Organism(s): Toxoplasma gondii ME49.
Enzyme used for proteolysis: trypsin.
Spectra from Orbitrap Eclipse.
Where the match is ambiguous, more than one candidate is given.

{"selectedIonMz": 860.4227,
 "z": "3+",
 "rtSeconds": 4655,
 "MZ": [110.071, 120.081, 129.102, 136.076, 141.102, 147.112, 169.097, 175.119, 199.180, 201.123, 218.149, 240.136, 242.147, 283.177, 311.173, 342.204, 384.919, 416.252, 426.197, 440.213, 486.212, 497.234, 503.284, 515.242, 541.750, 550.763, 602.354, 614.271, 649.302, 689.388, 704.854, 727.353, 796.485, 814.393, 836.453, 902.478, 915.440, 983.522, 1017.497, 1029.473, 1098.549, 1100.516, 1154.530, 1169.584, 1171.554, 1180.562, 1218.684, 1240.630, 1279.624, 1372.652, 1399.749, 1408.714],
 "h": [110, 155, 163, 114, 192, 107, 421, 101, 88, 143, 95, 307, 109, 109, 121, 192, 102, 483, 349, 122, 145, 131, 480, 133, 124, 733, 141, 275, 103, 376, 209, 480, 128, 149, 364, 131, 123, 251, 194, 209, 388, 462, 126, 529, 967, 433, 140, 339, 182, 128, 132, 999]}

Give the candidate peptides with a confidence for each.
NYHAQLSTNAAPAAADFFSVSPTAK (confidence 99%)

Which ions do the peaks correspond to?
y1 +K 147.112, y2 +A 218.149, y4 +PT 416.252, y5 +S 503.284, y6 +V 602.354, y7 +S 689.388, y8 +F 836.453, y9 +F 983.522, y10 +D 1098.549, y11 +A 1169.584, y12 +A 1240.630, y14 +PA 1408.714, y14++ 704.854, b4 486.212, b5 +Q 614.271, b6 +L 727.353, b7 +S 814.393, b8 +T 915.440, b9 +N 1029.473, b9++ 515.242, b10 +A 1100.516, b10++ 550.763, b11 +A 1171.554, y1-H2O 129.102, y2-NH3 201.123, b10-H2O++ 541.750, b11-NH3 1154.530, internal-AP-CO 141.102, internal-AP 169.097, internal-AAP 240.136, internal-AAPA 311.173, internal-PAAAD 426.197, immonium H 110.071, immonium F 120.081, immonium Y 136.076

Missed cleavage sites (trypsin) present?
Count: 0.

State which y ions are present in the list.
y1, y2, y4, y5, y6, y7, y8, y9, y10, y11, y12 and y14.